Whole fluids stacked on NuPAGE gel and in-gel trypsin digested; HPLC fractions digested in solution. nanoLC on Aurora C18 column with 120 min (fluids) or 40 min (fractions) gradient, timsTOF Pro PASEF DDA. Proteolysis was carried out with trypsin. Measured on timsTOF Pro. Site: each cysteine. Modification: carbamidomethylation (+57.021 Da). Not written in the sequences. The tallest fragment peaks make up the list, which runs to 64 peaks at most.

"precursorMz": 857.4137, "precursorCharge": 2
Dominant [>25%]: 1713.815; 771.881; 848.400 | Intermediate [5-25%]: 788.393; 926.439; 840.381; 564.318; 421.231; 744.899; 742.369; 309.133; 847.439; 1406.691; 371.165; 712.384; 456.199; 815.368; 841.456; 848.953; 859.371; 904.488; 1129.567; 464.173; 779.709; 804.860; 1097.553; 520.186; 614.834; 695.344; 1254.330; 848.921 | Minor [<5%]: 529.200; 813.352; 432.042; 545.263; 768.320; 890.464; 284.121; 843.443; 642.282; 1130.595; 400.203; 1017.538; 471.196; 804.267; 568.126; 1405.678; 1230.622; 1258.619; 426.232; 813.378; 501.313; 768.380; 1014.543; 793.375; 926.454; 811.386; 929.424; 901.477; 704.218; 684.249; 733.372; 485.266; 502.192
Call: NGHFEDLLGDDINVR, very strong, 99%
Modifications: none | Share of listed intensity explained: 52% | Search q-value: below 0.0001 | Order not shown by the fragments: N1-G2, G9-D11, I12-R15
Assigned peaks: 309.133 b3; 456.199 b4; 471.196 internal GHFE; 501.313 y4; 529.200 internal HFED; 771.881 y13^2; 788.393 y7; 813.352 b7; 848.400 prec-H2O^2; 901.477 y8; 926.439 b8; 1014.543 y9; 1129.567 y10; 1258.619 y11; 1405.678 y12; 1406.691 y12 M+1; 1713.815 prec